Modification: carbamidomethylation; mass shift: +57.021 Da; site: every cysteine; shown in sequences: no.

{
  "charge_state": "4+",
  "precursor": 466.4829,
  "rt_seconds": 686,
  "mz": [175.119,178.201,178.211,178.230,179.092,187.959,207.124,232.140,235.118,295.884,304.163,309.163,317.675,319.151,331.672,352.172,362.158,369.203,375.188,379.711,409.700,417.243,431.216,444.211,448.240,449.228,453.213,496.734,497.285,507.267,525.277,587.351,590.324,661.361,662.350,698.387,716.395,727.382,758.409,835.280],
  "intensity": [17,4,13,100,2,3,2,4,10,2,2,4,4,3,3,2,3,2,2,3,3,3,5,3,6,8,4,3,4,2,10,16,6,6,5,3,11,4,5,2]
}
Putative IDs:
* RPPSSHSSSSHEGLIER, 50%
* RPPSSHSSSSHEGLLER, 50%
The I/L forms fit the peaks equally well.
Peak assignments, assuming the first:
mz,ion
175.119,y1
304.163,y2
331.672,b6^2+
375.188,b7^2+
409.700,b8-H2O^2+
417.243,y3
453.213,b9-H2O^2+
496.734,b10-H2O^2+
497.285,a5
507.267,b5-H2O
525.277,b5
587.351,y5
698.387,y6-H2O
716.395,y6

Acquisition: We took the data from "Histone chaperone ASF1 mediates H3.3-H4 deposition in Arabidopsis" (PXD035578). Taxonomy: Arabidopsis thaliana. Sample conditions: strain: Col-0; method: IP-MS, 140 min gradient, Orbitrap. Digestion of the proteins employed trypsin. The peptide ions were fragmented by HCD.